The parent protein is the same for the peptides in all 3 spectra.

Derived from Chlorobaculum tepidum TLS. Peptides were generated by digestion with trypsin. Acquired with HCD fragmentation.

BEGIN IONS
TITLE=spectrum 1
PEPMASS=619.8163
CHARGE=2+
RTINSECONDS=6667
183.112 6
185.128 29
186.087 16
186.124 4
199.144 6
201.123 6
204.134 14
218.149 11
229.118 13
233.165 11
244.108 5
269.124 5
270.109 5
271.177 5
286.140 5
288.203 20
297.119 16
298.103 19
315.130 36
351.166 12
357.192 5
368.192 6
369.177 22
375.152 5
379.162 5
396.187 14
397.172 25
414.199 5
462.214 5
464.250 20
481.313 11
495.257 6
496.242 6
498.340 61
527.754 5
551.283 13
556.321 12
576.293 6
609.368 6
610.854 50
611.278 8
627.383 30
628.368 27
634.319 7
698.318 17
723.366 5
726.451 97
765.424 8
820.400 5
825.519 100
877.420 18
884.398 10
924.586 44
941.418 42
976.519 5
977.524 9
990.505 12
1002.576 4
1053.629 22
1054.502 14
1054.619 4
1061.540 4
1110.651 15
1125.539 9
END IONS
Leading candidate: IALGWM(+15.99)SPYGK (confidence 0.99)
Assigned peaks:
y2 204.134
y4 464.250
y5 551.283
y6 698.318
y7 884.398
y8 941.418
y9 1054.502
y9++ 527.754
y10 1125.539
b2 185.128
y2-H2O 186.124
y6-CH4SO 634.319
y7-CH4SO 820.400
y8-CH4SO 877.420
y9-CH4SO 990.505
y10-CH4SO 1061.540
Looks chimeric with: QGEVVVEPLIR (2+, m/z 619.86): b2 186.087, y2 288.203, b3 315.130, b4 414.199, y4 498.340, y5 627.383, y6 726.451, y7 825.519, y8 924.586, y9 1053.629, y10 1110.651

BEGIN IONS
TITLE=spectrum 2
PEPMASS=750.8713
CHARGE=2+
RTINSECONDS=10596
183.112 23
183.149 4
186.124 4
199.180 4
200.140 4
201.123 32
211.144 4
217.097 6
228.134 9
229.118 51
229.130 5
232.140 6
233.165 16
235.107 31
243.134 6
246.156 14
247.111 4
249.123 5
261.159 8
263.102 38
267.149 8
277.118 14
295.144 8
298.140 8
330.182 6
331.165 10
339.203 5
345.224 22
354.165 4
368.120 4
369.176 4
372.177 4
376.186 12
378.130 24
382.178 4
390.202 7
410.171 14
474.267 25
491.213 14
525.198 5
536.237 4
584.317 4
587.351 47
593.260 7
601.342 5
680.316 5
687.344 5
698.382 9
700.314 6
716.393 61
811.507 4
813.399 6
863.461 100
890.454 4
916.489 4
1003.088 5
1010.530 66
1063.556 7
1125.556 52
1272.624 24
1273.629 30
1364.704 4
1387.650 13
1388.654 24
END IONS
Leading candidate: LDFDFFELEVAR (confidence 0.99)
Assigned peaks:
y2 246.156
y3 345.224
y4 474.267
y5 587.351
y6 716.393
y7 863.461
y8 1010.530
y9 1125.556
y10 1272.624
y11 1387.650
b2 229.118
b3 376.186
b4 491.213
y2-NH3 229.130
y6-H2O 698.382
a2 201.123
internal-DF-CO 235.107
internal-EL 243.134
internal-FE-CO 249.123
internal-DF 263.102
internal-FF-CO 267.149
internal-FE 277.118
internal-FF 295.144
internal-ELE-H2O 354.165
internal-ELE 372.177
internal-DFD 378.130
internal-FEL 390.202
internal-FDF 410.171
internal-DFDF 525.198
y10 13C 1273.629

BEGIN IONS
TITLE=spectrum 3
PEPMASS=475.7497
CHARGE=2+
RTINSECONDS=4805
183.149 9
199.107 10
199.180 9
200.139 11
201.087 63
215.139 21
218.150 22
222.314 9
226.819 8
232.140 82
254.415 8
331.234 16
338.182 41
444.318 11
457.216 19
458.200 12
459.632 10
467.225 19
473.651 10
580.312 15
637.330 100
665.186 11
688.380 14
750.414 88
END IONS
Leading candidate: AELGLEYR (confidence 0.99)
Assigned peaks:
y2 338.182
y3 467.225
y4 580.312
y5 637.330
y6 750.414
b2 201.087

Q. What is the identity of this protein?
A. POTRA domain-containing protein (CT1669, Q8KBW3).

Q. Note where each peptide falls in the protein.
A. LDFDFFELEVAR (444-455), IALGWMSPYGK (587-597), AELGLEYR (642-649).

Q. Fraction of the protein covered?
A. That is 31 of 743 residues, so 4%.